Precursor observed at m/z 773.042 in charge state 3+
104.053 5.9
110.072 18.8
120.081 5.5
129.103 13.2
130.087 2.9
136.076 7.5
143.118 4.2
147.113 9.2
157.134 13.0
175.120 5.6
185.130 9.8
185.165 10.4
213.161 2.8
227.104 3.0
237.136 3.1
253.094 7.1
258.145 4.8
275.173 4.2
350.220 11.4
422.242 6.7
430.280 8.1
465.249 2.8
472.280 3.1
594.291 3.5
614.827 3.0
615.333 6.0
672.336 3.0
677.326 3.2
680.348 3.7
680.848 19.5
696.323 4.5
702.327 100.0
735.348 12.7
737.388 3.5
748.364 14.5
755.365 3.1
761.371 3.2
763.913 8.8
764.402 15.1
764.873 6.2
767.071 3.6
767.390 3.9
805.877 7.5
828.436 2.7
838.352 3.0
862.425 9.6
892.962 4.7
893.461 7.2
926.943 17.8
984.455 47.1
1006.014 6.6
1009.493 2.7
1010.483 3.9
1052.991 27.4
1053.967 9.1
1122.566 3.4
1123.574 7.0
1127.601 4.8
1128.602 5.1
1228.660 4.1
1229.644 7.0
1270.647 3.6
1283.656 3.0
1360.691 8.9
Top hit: IVHDELDAAGSRESYEDALAR
Estimated confidence: highly likely
Modified residues: none
Intensity explained: 54%
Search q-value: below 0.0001
Source protein: Uncharacterized protein (DVU_0306, Q72FA8)
Residues: 96-116
Neutral mass: 2316.104 Da
Order not shown by the fragments: G10-D17, A18-A20
Annotation:
175.120	y1
430.280	y4
677.326	y12(2+)
748.364	y14(2+)
805.877	y15(2+)
862.425	y16(2+)
926.943	y17(2+)
984.455	y18(2+)
1052.991	y19(2+)
702.327	y19(3+)
735.348	y20(3+)
213.161	b2
350.220	b3
465.249	b4
594.291	b5
185.165	a2
110.072	imm(H)
136.076	imm(Y)

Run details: The study covers Nitratidesulfovibrio vulgaris str. Hildenborough and Methanococcus maripaludis S2. Experimental condition: material: whole cells; medium: CCMA medium, anaerobic, 37 °C; time: stationary phase. Proteins were proteolysed with trypsin. Note that the data were acquired on Orbitrap Exploris 480 with HCD fragmentation.